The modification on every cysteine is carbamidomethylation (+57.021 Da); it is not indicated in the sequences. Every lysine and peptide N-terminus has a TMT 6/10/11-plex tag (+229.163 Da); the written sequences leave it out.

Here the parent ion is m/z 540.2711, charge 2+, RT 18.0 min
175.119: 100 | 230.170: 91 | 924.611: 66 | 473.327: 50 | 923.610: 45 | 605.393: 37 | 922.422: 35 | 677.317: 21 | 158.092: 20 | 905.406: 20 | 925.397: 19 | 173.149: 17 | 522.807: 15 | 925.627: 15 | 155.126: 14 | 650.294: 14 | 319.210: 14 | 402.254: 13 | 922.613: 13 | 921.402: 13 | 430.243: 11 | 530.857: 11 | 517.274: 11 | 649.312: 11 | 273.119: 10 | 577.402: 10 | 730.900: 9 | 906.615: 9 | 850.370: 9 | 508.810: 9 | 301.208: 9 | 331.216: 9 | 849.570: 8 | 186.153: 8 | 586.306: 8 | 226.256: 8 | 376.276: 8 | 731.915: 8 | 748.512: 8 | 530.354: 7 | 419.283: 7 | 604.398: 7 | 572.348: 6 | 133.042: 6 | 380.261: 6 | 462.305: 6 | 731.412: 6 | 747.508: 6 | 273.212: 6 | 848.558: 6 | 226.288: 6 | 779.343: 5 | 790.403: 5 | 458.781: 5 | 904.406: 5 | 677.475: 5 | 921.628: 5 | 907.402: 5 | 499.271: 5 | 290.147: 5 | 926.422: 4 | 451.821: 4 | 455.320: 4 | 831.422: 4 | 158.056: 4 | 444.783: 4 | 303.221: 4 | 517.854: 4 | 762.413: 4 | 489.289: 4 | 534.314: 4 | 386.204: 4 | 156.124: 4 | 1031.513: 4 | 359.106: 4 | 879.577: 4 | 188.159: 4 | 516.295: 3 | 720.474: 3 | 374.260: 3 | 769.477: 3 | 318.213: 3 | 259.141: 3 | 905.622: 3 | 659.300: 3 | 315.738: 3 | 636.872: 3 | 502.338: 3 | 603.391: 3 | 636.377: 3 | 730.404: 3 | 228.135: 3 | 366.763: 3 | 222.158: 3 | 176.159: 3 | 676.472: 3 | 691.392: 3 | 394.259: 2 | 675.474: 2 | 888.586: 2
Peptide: AESCLDR
Reliability: almost certain, 98%
Modifications: only the fixed ones | Mass error: -0.3 ppm | Share of listed intensity explained: 34% | Bond coverage: 6 of 6 | Taxon: Homo sapiens
Peak labels: immonium C(cam) = 133.042, y_1-NH3 = 158.092, y_1 = 175.119, whole tag = 230.170, y_2-NH3 = 273.119, a_1 = 273.212, y_2 = 290.147, b_1 = 301.208, y_3-NH3 = 386.204, a_2 = 402.254, b_2 = 430.243, a_3 = 489.289, b_3-H2O = 499.271, b_3 = 517.274, y_5 = 650.294, b_4-H2O = 659.300, b_4 = 677.317, y_6 = 779.343, b_5 = 790.403, b_6 = 905.406

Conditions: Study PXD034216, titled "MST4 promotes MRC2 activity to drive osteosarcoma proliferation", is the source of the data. The sample was sourced from Homo sapiens. Sample conditions: strain: SaOS-2; material: osteosarcoma cells; tmt mix: MST4 overexpression and empty vector control, three replicates each. The peptides result from digestion with trypsin. Spectra from Orbitrap Fusion, fragmentation method HCD.